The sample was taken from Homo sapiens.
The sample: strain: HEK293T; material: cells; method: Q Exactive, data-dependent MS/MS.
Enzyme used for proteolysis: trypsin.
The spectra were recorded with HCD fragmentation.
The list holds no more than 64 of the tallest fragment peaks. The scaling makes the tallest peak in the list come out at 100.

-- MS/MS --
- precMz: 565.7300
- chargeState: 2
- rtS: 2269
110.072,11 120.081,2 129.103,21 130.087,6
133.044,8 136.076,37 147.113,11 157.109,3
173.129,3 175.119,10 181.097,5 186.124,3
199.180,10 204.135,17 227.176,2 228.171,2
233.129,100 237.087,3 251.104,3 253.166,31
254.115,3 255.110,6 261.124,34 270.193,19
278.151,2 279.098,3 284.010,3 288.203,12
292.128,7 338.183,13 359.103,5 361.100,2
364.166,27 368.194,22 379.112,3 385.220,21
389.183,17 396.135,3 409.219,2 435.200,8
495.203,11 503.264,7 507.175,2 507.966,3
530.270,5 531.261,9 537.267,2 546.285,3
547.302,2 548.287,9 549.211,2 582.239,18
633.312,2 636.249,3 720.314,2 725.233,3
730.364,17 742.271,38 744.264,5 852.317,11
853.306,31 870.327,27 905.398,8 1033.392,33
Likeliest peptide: PYQC[Carbamidomethyl]SMC[Carbamidomethyl]GK (confidence 0.90)
Molecular formula: C45H71N13O15S3
Precursor mass error: +8.8 ppm
Matched intensity: 62%
Bond coverage: 8 of 8
Protein: Zinc finger protein with KRAB and SCAN domains 3 (ZKSCAN3, Q9BRR0)
Protein positions: 425-433
Measured neutral mass: 1129.445 Da
Order not fixed by the main ion series: none
Peak annotations: y1 (147.11), y2 (204.14), y3 (364.17), y4 (495.20), y5 (582.24), y6 (742.27), y7 (870.33), y8 (1033.39), b2 (261.12), b3 (389.18), b4 (549.21), b5 (636.25), y1-H2O (129.10), y1-NH3 (130.09), y2-H2O (186.12), y7-H2O (852.32), y7-NH3 (853.31), a2 (233.13), int. YQ (292.13), int. C[Carbamidomethyl]SM-H2O (361.10), int. C[Carbamidomethyl]SM (379.11), immonium C(cam) (133.04), immonium Y (136.08)